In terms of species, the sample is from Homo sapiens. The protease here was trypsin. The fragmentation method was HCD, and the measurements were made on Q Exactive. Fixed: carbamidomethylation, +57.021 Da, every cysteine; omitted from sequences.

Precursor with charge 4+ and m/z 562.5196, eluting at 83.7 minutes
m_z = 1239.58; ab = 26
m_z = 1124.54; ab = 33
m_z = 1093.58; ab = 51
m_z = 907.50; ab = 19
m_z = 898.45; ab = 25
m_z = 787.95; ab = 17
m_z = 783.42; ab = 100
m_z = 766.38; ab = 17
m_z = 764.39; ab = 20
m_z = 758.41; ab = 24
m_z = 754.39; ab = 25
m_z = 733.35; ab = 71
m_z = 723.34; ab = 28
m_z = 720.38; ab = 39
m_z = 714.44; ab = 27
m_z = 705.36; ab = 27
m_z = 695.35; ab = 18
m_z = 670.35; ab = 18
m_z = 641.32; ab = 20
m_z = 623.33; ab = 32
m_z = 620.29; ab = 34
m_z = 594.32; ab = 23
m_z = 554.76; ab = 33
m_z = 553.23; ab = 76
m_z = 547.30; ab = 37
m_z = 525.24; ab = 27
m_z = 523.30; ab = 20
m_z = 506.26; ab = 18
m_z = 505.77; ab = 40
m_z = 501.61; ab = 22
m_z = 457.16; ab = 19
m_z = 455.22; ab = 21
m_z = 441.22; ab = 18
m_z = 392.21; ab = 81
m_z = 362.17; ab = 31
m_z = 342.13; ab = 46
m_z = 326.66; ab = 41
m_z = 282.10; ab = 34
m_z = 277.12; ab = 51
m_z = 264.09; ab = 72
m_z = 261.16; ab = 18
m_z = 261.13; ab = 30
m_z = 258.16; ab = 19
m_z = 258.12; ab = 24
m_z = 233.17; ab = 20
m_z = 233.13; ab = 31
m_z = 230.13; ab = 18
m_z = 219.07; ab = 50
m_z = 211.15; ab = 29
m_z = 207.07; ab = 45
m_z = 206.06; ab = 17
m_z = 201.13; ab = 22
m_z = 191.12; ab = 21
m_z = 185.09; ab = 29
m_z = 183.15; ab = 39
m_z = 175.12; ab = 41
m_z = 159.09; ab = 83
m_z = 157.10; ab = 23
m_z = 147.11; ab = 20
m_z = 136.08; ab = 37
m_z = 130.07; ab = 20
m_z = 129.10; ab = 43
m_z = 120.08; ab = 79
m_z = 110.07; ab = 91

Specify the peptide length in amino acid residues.
The peptide is 18 residues long.

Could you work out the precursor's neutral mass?
It is 2246.049 Da, since (m/z − 1.00728) × 4 gives that value.

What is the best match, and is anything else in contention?
HMFHVAWVDPEDPYKGYR
Probability correct: 0.99

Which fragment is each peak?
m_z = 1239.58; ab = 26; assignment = y10
m_z = 1124.54; ab = 33; assignment = y9
m_z = 1093.58; ab = 51; assignment = unassigned
m_z = 907.50; ab = 19; assignment = unassigned
m_z = 898.45; ab = 25; assignment = y7
m_z = 787.95; ab = 17; assignment = unassigned
m_z = 783.42; ab = 100; assignment = y6
m_z = 766.38; ab = 17; assignment = unassigned
m_z = 764.39; ab = 20; assignment = unassigned
m_z = 758.41; ab = 24; assignment = unassigned
m_z = 754.39; ab = 25; assignment = unassigned
m_z = 733.35; ab = 71; assignment = unassigned
m_z = 723.34; ab = 28; assignment = b6
m_z = 720.38; ab = 39; assignment = unassigned
m_z = 714.44; ab = 27; assignment = unassigned
m_z = 705.36; ab = 27; assignment = unassigned
m_z = 695.35; ab = 18; assignment = a6
m_z = 670.35; ab = 18; assignment = unassigned
m_z = 641.32; ab = 20; assignment = unassigned
m_z = 623.33; ab = 32; assignment = unassigned
m_z = 620.29; ab = 34; assignment = y10++
m_z = 594.32; ab = 23; assignment = unassigned
m_z = 554.76; ab = 33; assignment = unassigned
m_z = 553.23; ab = 76; assignment = b4
m_z = 547.30; ab = 37; assignment = unassigned
m_z = 525.24; ab = 27; assignment = a4
m_z = 523.30; ab = 20; assignment = y4
m_z = 506.26; ab = 18; assignment = unassigned
m_z = 505.77; ab = 40; assignment = unassigned
m_z = 501.61; ab = 22; assignment = unassigned
m_z = 457.16; ab = 19; assignment = int. DPED
m_z = 455.22; ab = 21; assignment = b7++
m_z = 441.22; ab = 18; assignment = unassigned
m_z = 392.21; ab = 81; assignment = y6++
m_z = 362.17; ab = 31; assignment = b6++
m_z = 342.13; ab = 46; assignment = int. DPE
m_z = 326.66; ab = 41; assignment = b5++
m_z = 282.10; ab = 34; assignment = unassigned
m_z = 277.12; ab = 51; assignment = b4++
m_z = 264.09; ab = 72; assignment = unassigned
m_z = 261.16; ab = 18; assignment = unassigned
m_z = 261.13; ab = 30; assignment = int. PY
m_z = 258.16; ab = 19; assignment = unassigned
m_z = 258.12; ab = 24; assignment = int. AW
m_z = 233.17; ab = 20; assignment = unassigned
m_z = 233.13; ab = 31; assignment = int. PY-CO
m_z = 230.13; ab = 18; assignment = int. AW-CO
m_z = 219.07; ab = 50; assignment = unassigned
m_z = 211.15; ab = 29; assignment = unassigned
m_z = 207.07; ab = 45; assignment = unassigned
m_z = 206.06; ab = 17; assignment = unassigned
m_z = 201.13; ab = 22; assignment = unassigned
m_z = 191.12; ab = 21; assignment = unassigned
m_z = 185.09; ab = 29; assignment = unassigned
m_z = 183.15; ab = 39; assignment = unassigned
m_z = 175.12; ab = 41; assignment = y1
m_z = 159.09; ab = 83; assignment = W immonium
m_z = 157.10; ab = 23; assignment = unassigned
m_z = 147.11; ab = 20; assignment = unassigned
m_z = 136.08; ab = 37; assignment = Y immonium
m_z = 130.07; ab = 20; assignment = unassigned
m_z = 129.10; ab = 43; assignment = unassigned
m_z = 120.08; ab = 79; assignment = F immonium
m_z = 110.07; ab = 91; assignment = H immonium

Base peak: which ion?
m/z 783.42 corresponds to y6, i.e. the last 6 residues (PYKGYR), charge 1+.

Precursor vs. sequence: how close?
Computed m/z 562.5165, giving +5.6 ppm error.

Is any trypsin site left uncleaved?
Missed sites: 1, after K15.

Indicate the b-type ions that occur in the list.
b4, b5, b6 and b7.